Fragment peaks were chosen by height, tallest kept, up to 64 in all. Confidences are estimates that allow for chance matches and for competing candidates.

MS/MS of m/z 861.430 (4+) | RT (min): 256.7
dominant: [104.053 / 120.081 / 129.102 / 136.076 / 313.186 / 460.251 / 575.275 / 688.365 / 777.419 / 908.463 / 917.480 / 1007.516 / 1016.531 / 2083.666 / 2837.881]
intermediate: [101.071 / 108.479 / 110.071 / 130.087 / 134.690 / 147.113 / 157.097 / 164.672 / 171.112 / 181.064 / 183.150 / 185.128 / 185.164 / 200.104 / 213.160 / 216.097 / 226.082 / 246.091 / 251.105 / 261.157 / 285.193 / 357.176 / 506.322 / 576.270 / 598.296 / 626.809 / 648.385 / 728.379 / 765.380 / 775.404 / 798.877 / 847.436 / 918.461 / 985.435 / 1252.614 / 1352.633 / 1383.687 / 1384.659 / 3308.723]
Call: VHNILAEMVMGGMVLETNMNEIVTQIDAQNK
Estimated probability: 0.90
Modified residues: none | Matched intensity: 62% | Backbone bonds with an ion: 13 of 30 | From protein: AP-3 complex subunit sigma-1 (AP3S1, Q92572) | Species: Homo sapiens | Neutral mass: 3441.691 Da | Residues the ladder does not order: V1-A6, M10-G11, M13-I22, T24-Q25, A28-Q29
Assigned peaks: imm Q at 101.071, imm M at 104.053, imm H at 110.071, y1-H2O+ at 129.102, y1-NH3+ at 130.087, y1+ at 147.113, int(LA) at 185.128, int(VL-CO) at 185.164, int(AQ) at 200.104, int(VL) at 213.160, int(TN) at 216.097, int(NM) at 246.091, y2+ at 261.157, int(NEI) at 357.176, y4+ at 460.251, y5+ at 575.275, b11++ at 598.296, b12++ at 626.809, b6+ at 648.385, y6+ at 688.365, b7+ at 777.419, b8+ at 908.463, y8+ at 917.480, b9+ at 1007.516, y9+ at 1016.531, b12+ at 1252.614

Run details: Sample origin: Homo sapiens. Cleaved with trypsin. Which fragmentation method? HCD.